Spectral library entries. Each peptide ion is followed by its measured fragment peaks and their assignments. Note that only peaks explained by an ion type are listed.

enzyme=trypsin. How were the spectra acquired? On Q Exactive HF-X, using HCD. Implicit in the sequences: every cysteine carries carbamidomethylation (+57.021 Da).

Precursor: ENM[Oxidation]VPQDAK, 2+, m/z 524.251
```
[102.057]=281 a1
[129.104]=887 y1-H2O
[147.115]=608 y1
[218.153]=1312 y2
[226.085]=754 b2-H2O
[226.122]=478 internal PQ
[244.097]=655 b2
[262.089]=341 internal NM[Oxidation]
[333.182]=1142 y3
[341.152]=688 internal PQD
[373.122]=6054 b3-H2O
[391.133]=1203 b3
[412.189]=706 internal PQDA
[541.274]=357 y5-NH3
[558.296]=9999 y5
[639.359]=399 y6-H2O
[657.365]=1572 y6
[804.403]=528 y7
```
How sure: near certain, 99%

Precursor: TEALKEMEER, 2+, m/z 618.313
```
[102.056]=487 immonium E
[158.094]=403 y1-NH3
[175.122]=3247 y1
[203.106]=4183 a2
[231.101]=7447 b2
[242.189]=822 internal LK
[302.140]=9999 b3
[304.166]=4355 y2
[387.231]=1045 a4
[411.201]=1908 y6 2+
[415.227]=1155 b4
[433.209]=799 y3
[467.743]=1392 y7 2+
[503.263]=5360 y8 2+
[558.781]=549 y9-H2O 2+
[559.275]=413 y9-NH3 2+
[564.253]=2932 y4
[567.786]=1562 y9 2+
[609.306]=1234 prec-H2O 2+
[672.366]=772 b6
[675.286]=634 y5-H2O
[693.297]=7655 y5
[821.393]=7862 y6
[932.445]=705 b8
[934.483]=3117 y7
[1005.519]=4442 y8
```
How sure: near certain, 99%

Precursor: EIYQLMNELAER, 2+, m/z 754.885
```
[101.073]=1037 immonium Q
[136.078]=9901 immonium Y
[175.121]=2607 y1
[215.142]=7826 a2
[225.126]=998 b2-H2O
[243.137]=4523 b2
[292.133]=7660 internal YQ
[304.165]=1241 y2
[375.203]=2043 y3
[388.192]=1860 b3-H2O
[405.219]=2391 internal IYQ
[406.207]=832 b3
[488.292]=1863 y4
[516.253]=1616 b4-H2O
[534.261]=1088 b4
[543.282]=1208 y9-H2O 2+
[617.333]=1276 y5
[629.338]=968 b5-H2O
[731.378]=5312 y6
[862.420]=9999 y7
[975.506]=9457 y8
[1086.541]=1593 y9-NH3
[1103.566]=3708 y9
[1266.634]=3383 y10
```
How sure: near certain, 99%

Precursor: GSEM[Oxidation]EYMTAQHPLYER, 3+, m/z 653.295
```
[102.057]=1721 immonium E
[110.073]=4554 immonium H
[127.052]=1363 b2-H2O
[136.078]=1902 immonium Y
[145.063]=1213 b2
[175.122]=2908 y1
[256.096]=2540 b3-H2O
[274.107]=1014 b3
[339.190]=948 y5 2+
[403.133]=1061 b4-H2O
[407.720]=1597 y6 2+
[449.219]=7476 y3-H2O
[467.230]=1049 y3
[507.270]=1431 y8 2+
[557.793]=3391 y9 2+
[623.317]=3789 y10 2+
[631.962]=1051 prec-CH4SO 3+
[677.371]=9999 y5
[704.847]=3781 y11 2+
[760.368]=7076 y12-H2O 2+
[769.369]=3087 y12 2+
[814.432]=2973 y6
[842.889]=1392 y13 2+
[942.488]=1185 y7
[1013.531]=995 y8
```
How sure: near certain, 99%

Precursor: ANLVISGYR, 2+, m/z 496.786
```
[136.078]=737 immonium Y
[158.095]=694 a2
[169.063]=1566 b2-NH3
[175.121]=1177 y1
[185.168]=1077 internal LV-CO
[186.090]=8515 b2
[200.142]=543 internal NL-CO
[201.126]=831 internal IS
[213.163]=590 internal LV
[228.137]=408 internal NL
[271.181]=619 a3
[299.176]=4516 b3
[370.251]=331 a4
[381.221]=316 b4-NH3
[395.208]=879 y3
[398.245]=513 b4
[465.216]=489 y4-NH3
[482.242]=3657 y4
[577.318]=304 y5-H2O
[595.328]=9999 y5
[694.398]=5605 y6
[807.486]=2507 y7
```
How sure: near certain, 99%